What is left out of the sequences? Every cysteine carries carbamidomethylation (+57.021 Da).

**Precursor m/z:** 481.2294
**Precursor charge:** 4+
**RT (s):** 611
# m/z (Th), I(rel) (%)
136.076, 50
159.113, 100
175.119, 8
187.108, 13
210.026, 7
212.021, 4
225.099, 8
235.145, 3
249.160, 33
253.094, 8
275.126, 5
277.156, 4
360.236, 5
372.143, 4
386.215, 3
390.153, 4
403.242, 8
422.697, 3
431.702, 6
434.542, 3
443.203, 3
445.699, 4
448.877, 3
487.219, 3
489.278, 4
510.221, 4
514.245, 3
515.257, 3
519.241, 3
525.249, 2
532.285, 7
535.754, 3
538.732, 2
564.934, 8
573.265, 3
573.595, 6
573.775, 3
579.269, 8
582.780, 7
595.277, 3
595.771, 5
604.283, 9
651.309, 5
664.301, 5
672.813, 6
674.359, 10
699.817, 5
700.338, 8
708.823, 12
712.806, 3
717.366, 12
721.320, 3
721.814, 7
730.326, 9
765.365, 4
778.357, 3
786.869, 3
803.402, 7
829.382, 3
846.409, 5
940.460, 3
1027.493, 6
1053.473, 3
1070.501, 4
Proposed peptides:
1. SVYIDHHSHEGQEGK[Carbamyl]R [probable, 85%]
Chemical formula: C80H120N28O28
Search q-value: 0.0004
From protein: Chlorite dismutase (cld, A0A0S4KKY5)
Observed mass: 1920.888 Da
Peaks accounted for:
a2	159.11
imm(Y)	136.08
internal-YI-28	249.16
b2	187.11
y6	717.37
y12^2+	730.33
y10^2+	604.28
y3	403.24
y14^3+	579.27
internal-HS	225.10
y1	175.12
y6-17	700.34
internal-DH	253.09
y12-17^2+	721.81
y4	532.29
y11^2+	672.81
y7	846.41
internal-HH	275.13
y10-17^2+	595.77
y11-17^2+	664.30
internal-DHH	390.15
y9	1070.50
internal-YI	277.16
y9^2+	535.75
y9-17	1053.47
y10-18^2+	595.28
y7-17	829.38
y13-17^2+	778.36
y3-17	386.22
y12-18^2+	721.32
y11^3+	448.88
y12^3+	487.22
y4-17	515.26
y13^2+	786.87

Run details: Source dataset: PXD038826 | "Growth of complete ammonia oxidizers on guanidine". Material from Candidatus Nitrospira inopinata was analysed. The sample was digested using trypsin. The fragmentation method was HCD, and the measurements were made on Q Exactive HF.